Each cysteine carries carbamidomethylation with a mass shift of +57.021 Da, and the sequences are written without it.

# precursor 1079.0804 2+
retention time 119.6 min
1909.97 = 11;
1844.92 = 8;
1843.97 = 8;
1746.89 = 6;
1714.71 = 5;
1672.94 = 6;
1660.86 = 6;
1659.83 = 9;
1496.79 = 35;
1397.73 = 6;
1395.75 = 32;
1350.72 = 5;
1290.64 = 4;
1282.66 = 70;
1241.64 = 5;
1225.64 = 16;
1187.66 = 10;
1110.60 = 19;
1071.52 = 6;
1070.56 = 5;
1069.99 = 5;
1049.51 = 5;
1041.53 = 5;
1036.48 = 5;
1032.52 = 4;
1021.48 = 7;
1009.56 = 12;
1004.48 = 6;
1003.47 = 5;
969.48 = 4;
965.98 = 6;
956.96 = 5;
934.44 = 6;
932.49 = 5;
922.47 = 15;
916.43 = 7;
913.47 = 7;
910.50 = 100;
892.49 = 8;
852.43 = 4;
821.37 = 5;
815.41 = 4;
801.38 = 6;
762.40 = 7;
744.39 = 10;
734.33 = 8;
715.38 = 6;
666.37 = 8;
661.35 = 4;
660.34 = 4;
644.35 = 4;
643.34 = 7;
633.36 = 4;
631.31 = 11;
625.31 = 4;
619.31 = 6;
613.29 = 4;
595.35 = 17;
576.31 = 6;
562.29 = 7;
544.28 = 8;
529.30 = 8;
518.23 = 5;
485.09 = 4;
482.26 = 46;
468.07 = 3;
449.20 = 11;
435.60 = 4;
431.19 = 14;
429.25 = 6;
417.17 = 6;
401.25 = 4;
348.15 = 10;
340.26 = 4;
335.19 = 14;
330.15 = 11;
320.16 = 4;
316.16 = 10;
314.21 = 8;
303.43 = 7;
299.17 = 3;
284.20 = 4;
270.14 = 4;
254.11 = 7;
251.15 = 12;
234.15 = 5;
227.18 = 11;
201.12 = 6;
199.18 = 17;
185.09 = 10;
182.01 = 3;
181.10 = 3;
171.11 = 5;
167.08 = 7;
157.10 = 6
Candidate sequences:
#1 LLSPSYTLGDTVPFAIFTSK	99%
Elemental formula: C102H157N21O30 | Calculated mass: 2156.1405 Da | Precursor mass error: +2.7 ppm | Explained intensity: 66% | Bonds covered: 16 of 19 | Protein match: Spore coat protein (Outermost layer) (BATR1942_03515, A0ABN3Z7Z8) | Protein positions: 35-54 | Organism: Bacillus atrophaeus | Stretches of unproven order: P13-F14, S19-K20
Annotation: {"y2": 234.15, "y3": 335.19, "y4": 482.26, "y5": 595.35, "y6": 666.37, "y8": 910.50, "y9": 1009.56, "y10": 1110.60, "y11": 1225.64, "y12": 1282.66, "y13": 1395.75, "y14": 1496.79, "y15": 1659.83, "y16": 1746.89, "y17": 1843.97, "y17²⁺": 922.47, "y18²⁺": 965.98, "b2": 227.18, "b3": 314.21, "b6": 661.35, "b7": 762.40, "b9": 932.49, "y8-H2O": 892.49, "y17-H2O²⁺": 913.47, "b6-H2O": 643.34, "b7-H2O": 744.39, "a2": 199.18, "a6": 633.36, "parent-NH3²⁺": 1070.56, "internal SP-CO": 157.10, "internal SP-H2O": 167.08, "internal LG": 171.11, "internal SP": 185.09, "internal LS": 201.12, "internal PFA": 316.16, "internal PSY-H2O": 330.15, "internal PSY": 348.15, "internal PFAI": 429.25, "internal PSYT": 449.20, "internal PFAIF": 576.31, "internal PSYTLG": 619.31}

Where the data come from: organism=Bacillus atrophaeus ATCC 9372. Sample details: strain: ATCC 9372; material: spores; extract: SDS-PAGE single band, trypsin digest. Digested with trypsin. Instrument for these spectra: Q Exactive HF.